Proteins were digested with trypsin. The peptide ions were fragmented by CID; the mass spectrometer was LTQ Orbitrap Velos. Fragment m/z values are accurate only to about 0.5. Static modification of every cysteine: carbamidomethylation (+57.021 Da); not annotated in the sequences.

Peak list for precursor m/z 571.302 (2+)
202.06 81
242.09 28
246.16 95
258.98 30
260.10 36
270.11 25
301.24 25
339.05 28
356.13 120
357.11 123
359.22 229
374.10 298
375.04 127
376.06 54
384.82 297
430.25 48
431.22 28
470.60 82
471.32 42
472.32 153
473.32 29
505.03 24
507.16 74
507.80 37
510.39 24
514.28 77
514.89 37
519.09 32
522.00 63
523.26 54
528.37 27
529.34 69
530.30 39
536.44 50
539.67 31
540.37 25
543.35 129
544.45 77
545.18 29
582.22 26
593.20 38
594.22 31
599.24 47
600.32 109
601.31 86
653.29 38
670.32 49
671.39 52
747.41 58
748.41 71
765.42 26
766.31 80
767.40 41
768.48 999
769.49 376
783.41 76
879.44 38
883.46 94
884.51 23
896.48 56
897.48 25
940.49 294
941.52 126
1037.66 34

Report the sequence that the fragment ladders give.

Precursor: m/z 571.302; charge: 2+; neutral mass: 1140.589 Da.

y ions: C-terminus first, starting mass water plus a proton (19.018):
y2 246.16: +227.14 = a gap that may be A + R, or K/Q + V, or L/I + N (this step gives no order)
y3 359.22: +113.06 = L/I
y4 472.32: +113.10 = L/I
y5 543.35: +71.03 = A
y6 671.39: +128.04 = K/Q
y7 768.48: +97.09 = P
y8 883.46: +114.98 = D
y9 940.49: +57.03 = G
MH+ - last y ion: 201.11 = a gap that may be N + S (this step gives no order)

b series from the N-terminal end, starting value H+ (1.007):
b2 202.06: +201.05 = a gap that may be N + S (this step gives no order)
b4 374.10: +172.04 = a gap that may be A + T, or D + G (this step gives no order)
b6 599.24: +225.14 = a gap that may be K/Q + P (this step gives no order)
b7 670.32: +71.08 = A
b8 783.41: +113.09 = L/I
b9 896.48: +113.07 = L/I
Mass difference, last b ion to MH+ minus H2O: 227.11 = a gap that may be A + R, or K/Q + V, or L/I + N (this step gives no order)

So far the sequence reads [gap 201.05]GDP(K/Q)ALL[gap 227.14], with masses in place of the unread parts. Each L may be isoleucine.

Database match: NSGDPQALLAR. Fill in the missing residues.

- NS: calculated 201.075, observed 201.05
- AR: calculated 227.138, observed 227.14
Peptide mass: 1140.589 Da (calculated).

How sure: near certain
Labelled peaks: 202.06: b2, 242.09: b3-17, 246.16: y2, 356.13: b4-18, 357.11: b4-17, 359.22: y3, 374.10: b4, 384.82: y7^2, 472.32: y4, 473.32: y4 isotope, 514.28: y10^2, 543.35: y5, 582.22: b6-17, 599.24: b6, 653.29: b7-17, 670.32: b7, 671.39: y6, 765.42: b8-18, 766.31: b8-17, 767.40: b8-17 isotope, 768.48: y7, 769.49: y7 isotope, 783.41: b8, 879.44: b9-17, 883.46: y8, 884.51: y8 isotope, 896.48: b9, 897.48: b9 isotope, 940.49: y9, 941.52: y9 isotope